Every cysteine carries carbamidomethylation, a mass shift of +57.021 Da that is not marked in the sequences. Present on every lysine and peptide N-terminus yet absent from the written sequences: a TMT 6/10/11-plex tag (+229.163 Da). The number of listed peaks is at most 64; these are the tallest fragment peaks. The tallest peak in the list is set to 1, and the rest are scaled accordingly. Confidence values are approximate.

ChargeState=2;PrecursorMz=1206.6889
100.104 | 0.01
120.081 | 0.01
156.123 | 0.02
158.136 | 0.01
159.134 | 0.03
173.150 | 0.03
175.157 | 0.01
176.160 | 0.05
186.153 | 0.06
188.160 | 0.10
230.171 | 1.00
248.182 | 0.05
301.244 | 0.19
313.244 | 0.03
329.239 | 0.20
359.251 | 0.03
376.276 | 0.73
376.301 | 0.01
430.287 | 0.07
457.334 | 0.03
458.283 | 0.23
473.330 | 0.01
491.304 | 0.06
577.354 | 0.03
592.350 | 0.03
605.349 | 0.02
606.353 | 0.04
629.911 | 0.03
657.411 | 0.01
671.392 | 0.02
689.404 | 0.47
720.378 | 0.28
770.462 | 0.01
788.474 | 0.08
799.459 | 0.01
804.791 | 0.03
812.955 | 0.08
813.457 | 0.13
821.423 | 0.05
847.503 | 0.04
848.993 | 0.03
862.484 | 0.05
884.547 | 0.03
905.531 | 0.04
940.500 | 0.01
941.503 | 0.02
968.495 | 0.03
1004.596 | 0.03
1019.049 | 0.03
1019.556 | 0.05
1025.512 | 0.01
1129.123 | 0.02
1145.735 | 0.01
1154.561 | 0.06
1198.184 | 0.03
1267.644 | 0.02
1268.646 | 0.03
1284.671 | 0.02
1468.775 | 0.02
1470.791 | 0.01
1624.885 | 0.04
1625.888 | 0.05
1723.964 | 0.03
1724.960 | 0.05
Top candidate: VEFDTFGELKVPTDK [very strong, 99%]
Modified residues: only the fixed ones | Precursor error: +3.1 ppm | Intensity explained: 85% | Bonds covered: 14 of 14 | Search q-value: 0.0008 | Species: Mus musculus
Identified fragments: whole tag at 230.171, y1 at 376.276, y4 at 689.404, b4 at 720.378, b2 at 458.283, b1 at 329.239, a1 at 301.244, b10++ isotope at 813.457, y5 at 788.474, b10++ at 812.955, a2 at 430.287, b8 at 1154.561, y2 at 491.304, b5 at 821.423, b14++ isotope at 1019.556, b11++ at 862.484, b10 isotope at 1625.888, b11 isotope at 1724.960, b10 at 1624.885, y7++ at 629.911, b6 at 968.495, a3 at 577.354, y3 at 592.350, y1-NH3 at 359.251, b14++ at 1019.049, b11 at 1723.964, p-NH3++ at 1198.184, int. KV at 457.334, y4-H2O at 671.392, b9 at 1267.644, b3 at 605.349, a6 isotope at 941.503, b7 at 1025.512, y5-H2O at 770.462, a6 at 940.500, int. GELK at 657.411, imm(F) at 120.081, y6 at 1145.735

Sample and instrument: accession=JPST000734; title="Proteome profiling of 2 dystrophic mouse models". The material is from Mus musculus. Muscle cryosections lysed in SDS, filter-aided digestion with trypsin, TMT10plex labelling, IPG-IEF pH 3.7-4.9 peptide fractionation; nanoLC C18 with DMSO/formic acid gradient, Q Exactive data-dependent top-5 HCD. The sample was digested using trypsin. The instrument in this experiment was Q Exactive; ions were fragmented by HCD.